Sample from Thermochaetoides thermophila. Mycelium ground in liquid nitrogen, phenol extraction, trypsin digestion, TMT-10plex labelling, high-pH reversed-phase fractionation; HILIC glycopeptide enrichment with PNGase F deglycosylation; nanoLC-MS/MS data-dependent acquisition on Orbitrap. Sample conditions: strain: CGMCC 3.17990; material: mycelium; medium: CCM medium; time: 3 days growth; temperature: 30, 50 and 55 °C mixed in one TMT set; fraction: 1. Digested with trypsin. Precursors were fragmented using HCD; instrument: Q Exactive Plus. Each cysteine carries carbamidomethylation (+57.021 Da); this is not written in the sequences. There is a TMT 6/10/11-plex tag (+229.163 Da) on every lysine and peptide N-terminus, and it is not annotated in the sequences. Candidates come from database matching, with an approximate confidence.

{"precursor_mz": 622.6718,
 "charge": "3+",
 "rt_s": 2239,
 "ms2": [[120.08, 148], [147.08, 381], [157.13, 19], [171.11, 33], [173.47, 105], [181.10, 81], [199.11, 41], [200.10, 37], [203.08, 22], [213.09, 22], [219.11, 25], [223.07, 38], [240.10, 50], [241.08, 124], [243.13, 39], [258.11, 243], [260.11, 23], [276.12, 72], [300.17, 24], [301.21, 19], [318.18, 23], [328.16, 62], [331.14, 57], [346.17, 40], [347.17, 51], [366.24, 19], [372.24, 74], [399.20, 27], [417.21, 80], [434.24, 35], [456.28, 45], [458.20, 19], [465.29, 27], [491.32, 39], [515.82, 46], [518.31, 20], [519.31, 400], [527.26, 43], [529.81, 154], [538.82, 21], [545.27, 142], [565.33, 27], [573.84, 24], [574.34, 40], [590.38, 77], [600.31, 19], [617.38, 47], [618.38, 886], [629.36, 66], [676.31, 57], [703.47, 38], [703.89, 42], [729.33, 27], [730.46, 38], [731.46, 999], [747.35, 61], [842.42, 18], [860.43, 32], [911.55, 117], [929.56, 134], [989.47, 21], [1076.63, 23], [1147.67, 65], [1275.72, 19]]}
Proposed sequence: AAFVLPTFAQMALEQ (confidence 0.99)
Modifications: only the fixed ones | Molecular formula: C84[13C]4H137N18[15N]O23S | Calculated monoisotopic mass: 1864.9960 Da | Mass error: -1.3 ppm | Intensity explained: 78% | Bond coverage: 11 of 14 | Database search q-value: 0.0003 | From protein: Spermidine synthase-like protein (CTHT_0062570, G0SE62) | Residues: 282-296 | Organism: Chaetomium thermophilum | Observed mass: 1864.994 Da
What each peak is: immonium F 120.08, y1 147.08, internal-PT-CO 171.11, internal-PT-H2O 181.10, internal-PT 199.11, internal-AQ 200.10, internal-MA 203.08, internal-AF 219.11, internal-LE 243.13, y2-H2O 258.11, internal-QM 260.11, y2 276.12, b1 301.21, internal-AFV 318.18, internal-PTF-H2O 328.16, internal-AQM 331.14, internal-PTF 346.17, internal-FAQ 347.17, b2 372.24, internal-PTFA 417.21, a3 491.32, b3 519.31, internal-PTFAQ 545.27, a4 590.38, b4 618.38, internal-PTFAQM 676.31, a5 703.47, b5 731.46, b7-H2O 911.55, b7 929.56, b8 1076.63, b9 1147.67, b10 1275.72